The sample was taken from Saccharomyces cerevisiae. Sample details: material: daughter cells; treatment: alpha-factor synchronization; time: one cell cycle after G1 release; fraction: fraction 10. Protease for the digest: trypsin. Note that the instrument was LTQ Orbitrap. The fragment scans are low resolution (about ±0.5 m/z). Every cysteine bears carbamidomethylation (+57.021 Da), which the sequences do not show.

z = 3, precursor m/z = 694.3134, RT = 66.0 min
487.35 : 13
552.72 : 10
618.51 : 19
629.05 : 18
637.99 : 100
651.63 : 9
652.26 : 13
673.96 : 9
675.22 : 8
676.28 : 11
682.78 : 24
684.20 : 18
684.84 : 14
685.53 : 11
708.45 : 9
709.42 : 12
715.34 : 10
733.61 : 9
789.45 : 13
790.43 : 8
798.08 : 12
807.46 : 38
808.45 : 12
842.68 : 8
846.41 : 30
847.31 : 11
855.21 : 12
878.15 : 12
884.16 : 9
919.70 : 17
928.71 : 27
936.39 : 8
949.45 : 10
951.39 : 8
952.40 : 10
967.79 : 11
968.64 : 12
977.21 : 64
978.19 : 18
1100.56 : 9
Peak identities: 487.35 y4 | 715.34 y6 +VE | 846.41 y7 +M | 637.99 y10++ +CHM | 842.68 y13++ +FFD | 878.15 y14++ +A | 928.71 y15++ +T | 977.21 y16++ +P | 807.46 b7 | 552.72 b9++ +CH | 618.51 b10++ +M | 684.20 b11++ +M | 733.61 b12++ +V | 798.08 b13++ +E | 855.21 b14++ +N | 808.45 b7 13C | 847.31 y7 13C
Top hit: KPTAFFDCHMMVENPEK
Conf.: 0.99
Alternatives: none
Molecular formula: C91H137N23O27S3 | Theoretical neutral mass: 2079.9216 Da | Error: -1.6 ppm | Share of listed intensity explained: 60% | Cleavages seen: 11 of 16 | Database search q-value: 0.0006 | Source protein: Ribulose-phosphate 3-epimerase (RPE1, P46969) | Protein positions: 72-88 | Taxon: Saccharomyces cerevisiae | Order not fixed by the main ion series: F5-D7, C8-H9, P15-K17